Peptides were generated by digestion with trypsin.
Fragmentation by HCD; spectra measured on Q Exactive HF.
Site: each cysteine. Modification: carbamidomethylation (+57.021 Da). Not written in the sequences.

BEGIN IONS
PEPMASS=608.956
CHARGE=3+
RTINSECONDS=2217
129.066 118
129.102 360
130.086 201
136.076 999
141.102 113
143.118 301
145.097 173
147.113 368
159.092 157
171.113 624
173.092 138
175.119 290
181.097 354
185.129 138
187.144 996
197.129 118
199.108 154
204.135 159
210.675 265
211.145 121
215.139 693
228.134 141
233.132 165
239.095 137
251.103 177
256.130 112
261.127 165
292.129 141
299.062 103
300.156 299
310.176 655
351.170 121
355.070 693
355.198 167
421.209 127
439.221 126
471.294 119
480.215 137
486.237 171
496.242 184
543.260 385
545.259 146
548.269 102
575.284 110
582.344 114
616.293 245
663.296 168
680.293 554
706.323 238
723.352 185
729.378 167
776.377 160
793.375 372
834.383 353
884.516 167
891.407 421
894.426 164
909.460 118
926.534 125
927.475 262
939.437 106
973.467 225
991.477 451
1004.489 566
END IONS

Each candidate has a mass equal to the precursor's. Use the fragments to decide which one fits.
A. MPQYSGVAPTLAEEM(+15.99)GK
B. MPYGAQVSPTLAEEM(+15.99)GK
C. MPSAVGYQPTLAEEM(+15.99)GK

Answer: C
Matched b and y ion counts: 10 for A, 10 for B and 13 for C.

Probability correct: 0.99
Matched peaks: y1-H2O = 129.102 | y1-NH3 = 130.086 | imm. Y = 136.076 | y1 = 147.113 | y2 = 204.135 | int AVG = 228.134 | int PSA = 256.130 | y3 = 351.170 | int PSAV = 355.198 | y4 = 480.215 | b5 = 486.237 | y9²⁺ = 496.242 | b6 = 543.260 | y5-CH4SO = 545.259 | int PSAVGY = 575.284 | y6-CH4SO = 616.293 | y6 = 680.293 | b7 = 706.323 | y7-CH4SO = 729.378 | y7 = 793.375 | b8 = 834.383 | y8 = 894.426 | y9-CH4SO = 927.475 | y9-H2O = 973.467 | y9 = 991.477